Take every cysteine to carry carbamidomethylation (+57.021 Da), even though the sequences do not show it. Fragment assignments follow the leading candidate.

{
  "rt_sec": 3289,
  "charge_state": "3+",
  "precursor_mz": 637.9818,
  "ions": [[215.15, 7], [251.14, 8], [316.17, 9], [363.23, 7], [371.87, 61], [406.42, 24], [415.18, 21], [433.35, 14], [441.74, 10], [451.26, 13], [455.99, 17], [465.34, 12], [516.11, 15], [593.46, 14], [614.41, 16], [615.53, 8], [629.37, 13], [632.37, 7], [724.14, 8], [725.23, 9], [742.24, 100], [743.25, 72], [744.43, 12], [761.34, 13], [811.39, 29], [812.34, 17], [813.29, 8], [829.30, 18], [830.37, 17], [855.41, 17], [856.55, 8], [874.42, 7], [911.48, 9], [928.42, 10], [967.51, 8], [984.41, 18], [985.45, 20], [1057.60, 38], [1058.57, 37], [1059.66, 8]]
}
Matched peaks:
b2	251.14
b6²⁺ or y6²⁺	371.87
y3	415.18
b4	451.26
y4	516.11
b5	614.41
b5 isotope	615.53
y6-H2O	724.14
y6-NH3 or b6-NH3	725.23
y6	742.24
b7-H2O	811.39
b7	829.30
y7	855.41
y7 isotope	856.55
b8	928.42
y8	984.41
b9	1057.60
Suggested sequence: LHTVYQSVELPETHQM 0.99
Mods: none
Formula: C84H130N22O27S
Mass error: +2.0 ppm
Share of listed intensity explained: 52%
Bond coverage: 9 of 15
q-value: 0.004
Neutral mass: 1910.924 Da
Specificity: one end was not made by the enzyme

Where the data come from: Sample origin: Mus musculus. Sample details: material: oncogene-expressing (E1A, HRas G12V) mouse embryonic fibroblasts; genotype: Rnf144b knockdown (shRNA); medium: DMEM with 10% FBS. Enzyme: trypsin. Note that the data were acquired on Orbitrap Eclipse with HCD fragmentation. The fragment scans are low resolution (about ±0.5 m/z).